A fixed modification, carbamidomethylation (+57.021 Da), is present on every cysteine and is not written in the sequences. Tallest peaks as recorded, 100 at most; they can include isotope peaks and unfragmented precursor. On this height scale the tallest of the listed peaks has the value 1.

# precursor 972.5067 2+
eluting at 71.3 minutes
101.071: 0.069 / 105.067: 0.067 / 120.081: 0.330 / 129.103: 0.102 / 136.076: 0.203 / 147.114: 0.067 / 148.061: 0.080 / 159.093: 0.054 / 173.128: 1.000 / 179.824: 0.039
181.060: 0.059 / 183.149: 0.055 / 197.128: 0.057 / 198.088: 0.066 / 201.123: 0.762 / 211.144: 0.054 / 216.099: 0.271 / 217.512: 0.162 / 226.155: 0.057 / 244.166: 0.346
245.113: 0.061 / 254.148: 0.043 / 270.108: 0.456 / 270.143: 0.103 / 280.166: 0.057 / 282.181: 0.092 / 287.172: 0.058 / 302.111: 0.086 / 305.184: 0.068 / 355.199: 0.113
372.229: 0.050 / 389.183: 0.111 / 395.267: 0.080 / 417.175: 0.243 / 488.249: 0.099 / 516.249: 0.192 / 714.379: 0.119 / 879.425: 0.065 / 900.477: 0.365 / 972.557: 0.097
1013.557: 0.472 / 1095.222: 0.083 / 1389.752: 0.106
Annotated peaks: 147.114 is y1 +K | 244.166 is y2 +P | 372.229 is y3 +Q | 714.379 is y6 +LND | 900.477 is y8 +SV | 1013.557 is y9 +L | 201.123 is b2 +SL | 129.103 is y1-H2O | 226.155 is y2-H2O | 355.199 is y3-NH3 | 270.143 is b3-H2O | 173.128 is a2 | 198.088 is int. SQ-H2O | 216.099 is int. SQ | 270.108 is int. PGD | 417.175 is int. PGDF | 516.249 is int. PGDFV | 101.071 is imm. Q | 120.081 is imm. F
Best candidate: SLSQPGDFVLSVLNDQPK
How sure: fairly high, 90%
Next best: none found
Mods: none | Chemical formula: C86H138N22O29 | Precursor error: -0.6 ppm | Intensity explained: 73% | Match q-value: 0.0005 | Protein match: Tyrosine-protein phosphatase non-receptor type 6 (Ptpn6, P29351) | Protein positions: 138-155

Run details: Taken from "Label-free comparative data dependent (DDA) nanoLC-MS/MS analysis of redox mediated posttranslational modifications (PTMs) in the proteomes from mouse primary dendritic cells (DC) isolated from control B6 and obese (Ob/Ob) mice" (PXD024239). The sample analysed here came from Mus musculus. Proteins were proteolysed with trypsin. The instrument in this experiment was Q Exactive HF.